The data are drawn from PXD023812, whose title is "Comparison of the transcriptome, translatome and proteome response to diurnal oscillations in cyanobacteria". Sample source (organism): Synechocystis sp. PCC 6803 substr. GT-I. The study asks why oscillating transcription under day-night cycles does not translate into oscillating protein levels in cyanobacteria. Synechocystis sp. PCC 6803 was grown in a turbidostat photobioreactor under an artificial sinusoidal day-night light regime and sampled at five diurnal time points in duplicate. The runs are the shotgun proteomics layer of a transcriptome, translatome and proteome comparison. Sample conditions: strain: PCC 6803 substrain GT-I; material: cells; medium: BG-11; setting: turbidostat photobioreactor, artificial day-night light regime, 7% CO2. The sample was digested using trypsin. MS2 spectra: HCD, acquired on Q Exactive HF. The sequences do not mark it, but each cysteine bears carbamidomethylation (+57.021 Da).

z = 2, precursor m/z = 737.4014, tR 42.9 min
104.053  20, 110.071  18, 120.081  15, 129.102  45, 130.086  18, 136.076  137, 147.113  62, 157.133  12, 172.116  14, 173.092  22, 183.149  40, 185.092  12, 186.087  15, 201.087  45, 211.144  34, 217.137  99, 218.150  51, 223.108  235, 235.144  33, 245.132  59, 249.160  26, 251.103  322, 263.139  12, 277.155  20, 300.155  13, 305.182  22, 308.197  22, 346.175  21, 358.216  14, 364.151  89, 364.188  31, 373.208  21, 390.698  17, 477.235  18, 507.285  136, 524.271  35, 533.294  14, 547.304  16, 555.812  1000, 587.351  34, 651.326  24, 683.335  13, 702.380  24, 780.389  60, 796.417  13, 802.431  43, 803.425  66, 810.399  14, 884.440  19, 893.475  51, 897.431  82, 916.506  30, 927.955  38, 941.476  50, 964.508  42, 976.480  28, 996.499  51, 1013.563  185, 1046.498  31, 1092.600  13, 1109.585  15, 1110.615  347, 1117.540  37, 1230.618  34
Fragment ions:
y1: 147.113
y2: 218.150
y5: 587.351
y6: 702.380
y7: 803.425
y8: 916.506
y9: 1013.563
y9^2+: 507.285
y10: 1110.615
y10^2+: 555.812
b2: 251.103
b3: 364.188
y1-H2O: 129.102
y1-NH3: 130.086
y10-H2O: 1092.600
y10-NH3^2+: 547.304
b3-H2O: 346.175
a2: 223.108
int LP-CO: 183.149
int LP: 211.144
int YL-CO: 249.160
int YL: 277.155
int LPP: 308.197
int PPLTD: 524.271
int PLTDQQ: 683.335
immonium Y: 136.076
Matches: {"SYLPPLTDQQIAK": "99%"}
Modified residues: none
Elemental formula: C67H108N16O21
Bonds covered: 9 of 12
Organism: Synechocystis sp.
Precursor neutral mass: 1472.788 Da
Peptide ends: one end was not made by the enzyme
Stretches of unproven order: S1-Y2, Q9-I11